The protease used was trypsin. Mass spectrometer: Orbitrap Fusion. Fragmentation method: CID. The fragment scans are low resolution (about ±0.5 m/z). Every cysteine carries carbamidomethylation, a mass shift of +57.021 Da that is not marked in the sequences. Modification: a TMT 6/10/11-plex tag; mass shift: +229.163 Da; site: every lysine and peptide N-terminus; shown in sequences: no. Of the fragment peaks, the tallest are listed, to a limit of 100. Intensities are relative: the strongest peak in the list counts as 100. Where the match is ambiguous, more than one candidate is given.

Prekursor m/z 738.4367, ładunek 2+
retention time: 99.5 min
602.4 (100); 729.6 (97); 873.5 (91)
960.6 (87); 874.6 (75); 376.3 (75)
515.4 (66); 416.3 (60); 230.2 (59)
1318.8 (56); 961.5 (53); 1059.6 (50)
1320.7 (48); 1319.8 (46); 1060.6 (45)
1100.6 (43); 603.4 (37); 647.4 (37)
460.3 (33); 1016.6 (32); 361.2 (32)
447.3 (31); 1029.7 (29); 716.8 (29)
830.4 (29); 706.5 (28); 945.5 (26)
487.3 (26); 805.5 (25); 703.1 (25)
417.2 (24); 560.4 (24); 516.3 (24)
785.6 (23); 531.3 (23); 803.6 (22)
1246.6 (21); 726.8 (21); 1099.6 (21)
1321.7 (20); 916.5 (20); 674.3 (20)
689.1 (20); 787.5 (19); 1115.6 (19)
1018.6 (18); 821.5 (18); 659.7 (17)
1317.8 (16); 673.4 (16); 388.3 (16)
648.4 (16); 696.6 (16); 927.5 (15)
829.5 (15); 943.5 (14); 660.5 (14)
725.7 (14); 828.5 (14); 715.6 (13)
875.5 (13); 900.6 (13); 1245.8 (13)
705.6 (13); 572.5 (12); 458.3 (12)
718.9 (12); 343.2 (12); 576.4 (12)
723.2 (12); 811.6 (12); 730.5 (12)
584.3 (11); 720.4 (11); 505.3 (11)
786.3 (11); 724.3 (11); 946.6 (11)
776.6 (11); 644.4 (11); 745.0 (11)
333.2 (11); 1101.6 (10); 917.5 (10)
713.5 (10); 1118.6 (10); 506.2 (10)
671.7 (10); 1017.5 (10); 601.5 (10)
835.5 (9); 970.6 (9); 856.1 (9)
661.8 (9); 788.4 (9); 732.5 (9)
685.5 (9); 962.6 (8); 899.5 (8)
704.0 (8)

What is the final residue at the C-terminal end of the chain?
Lysine, K.

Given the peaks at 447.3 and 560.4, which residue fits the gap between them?
With a residue mass of 113.1, leucine or isoleucine (L/I) matches the gap of 113.1.

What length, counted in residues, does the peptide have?
The peptide has 10 residues.

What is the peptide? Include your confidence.
MVAAANEIAK
Chance of being right: 99%

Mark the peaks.
376.3  y1
447.3  y2
560.4  y3
803.6  y5
874.6  y6
945.5  y7
1016.6  y8
1115.6  y9
361.2  b1
460.3  b2
531.3  b3
602.4  b4
673.4  b5
787.5  b6
916.5  b7
1029.7  b8
1100.6  b9
584.3  b4-H2O
333.2  a1
729.6  precursor-H2O^2
603.4  b4 M+1
788.4  b6 M+1
875.5  y6 M+1
917.5  b7 M+1
946.6  y7 M+1
1017.5  y8 M+1
1101.6  b9 M+1

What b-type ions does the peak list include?
b1, b2, b3, b4, b5, b6, b7, b8 and b9.

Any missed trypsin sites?
Missed sites: 0.

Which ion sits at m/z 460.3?
m/z 460.3, ion b2, the first 2 residues (MV), charge 1+.

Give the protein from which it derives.
MAP7 domain-containing protein 3 (MAP7D3, Q8IWC1), residues 23 to 32.